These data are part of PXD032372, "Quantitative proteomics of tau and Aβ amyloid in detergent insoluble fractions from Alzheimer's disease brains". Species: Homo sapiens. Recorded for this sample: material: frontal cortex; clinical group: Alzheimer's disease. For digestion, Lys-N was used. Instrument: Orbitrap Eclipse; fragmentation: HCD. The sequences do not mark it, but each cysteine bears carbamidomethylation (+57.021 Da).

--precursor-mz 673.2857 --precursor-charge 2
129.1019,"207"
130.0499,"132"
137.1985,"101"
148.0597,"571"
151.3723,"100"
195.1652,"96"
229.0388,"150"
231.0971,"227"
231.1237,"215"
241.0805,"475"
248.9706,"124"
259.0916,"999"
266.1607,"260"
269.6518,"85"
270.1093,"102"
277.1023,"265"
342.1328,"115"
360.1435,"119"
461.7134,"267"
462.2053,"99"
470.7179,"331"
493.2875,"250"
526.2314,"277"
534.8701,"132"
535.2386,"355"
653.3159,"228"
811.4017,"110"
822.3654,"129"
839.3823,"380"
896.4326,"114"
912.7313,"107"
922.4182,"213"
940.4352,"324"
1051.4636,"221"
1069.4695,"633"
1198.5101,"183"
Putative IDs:
1. KHNLCGETEEE - 99%
Mods: only the fixed ones | Theoretical neutral mass: 1344.5616 Da | Intensity explained: 71% | Bond coverage: 7 of 10 | Neutral mass: 1344.557 Da
Annotated peaks: y2-H2O = 259.0916; b9 = 1069.4695; y1 = 148.0597; b7 = 839.3823; b9^2+ = 535.2386; b8^2+ = 470.7179; b8 = 940.4352; b9-H2O^2+ = 526.2314; b8-H2O^2+ = 461.7134; y2 = 277.1023; b2 = 266.1607; b4 = 493.2875; b5 = 653.3159; int ET = 231.0971; b9-H2O = 1051.4636; b8-H2O = 922.4182; b10 = 1198.5101; y1-H2O = 130.0499; b8-NH3^2+ = 462.2053